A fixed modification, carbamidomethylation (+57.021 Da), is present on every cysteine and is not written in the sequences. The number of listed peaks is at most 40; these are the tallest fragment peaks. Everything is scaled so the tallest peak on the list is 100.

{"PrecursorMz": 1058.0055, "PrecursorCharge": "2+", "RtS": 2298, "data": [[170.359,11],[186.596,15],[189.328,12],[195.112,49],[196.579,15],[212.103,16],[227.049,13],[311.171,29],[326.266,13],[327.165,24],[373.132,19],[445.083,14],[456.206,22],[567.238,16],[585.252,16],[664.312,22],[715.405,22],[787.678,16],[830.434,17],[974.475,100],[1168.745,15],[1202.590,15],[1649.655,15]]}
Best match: [Acetyl]-LGNEELTNDIPNVSEEATK
Estimated probability: 0.40
Measured neutral mass: 2113.996 Da
Peak annotations: b2-H2O (195.11), internal PN (212.10), internal PNV (311.17), b3 (327.17), internal NEE (373.13), b4 (456.21), b5-H2O (567.24), b5 (585.25), y6 (664.31), y9 (974.48), y11 (1202.59)

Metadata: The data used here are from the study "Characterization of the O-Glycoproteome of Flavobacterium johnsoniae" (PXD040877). In terms of species, the sample is from Flavobacterium johnsoniae UW101. Sample conditions: strain: UW101; material: soluble fraction; extract: SDS-PAGE gel bands, trypsin digest. Protein digestion was performed with trypsin. Spectrometer: Orbitrap Fusion Lumos.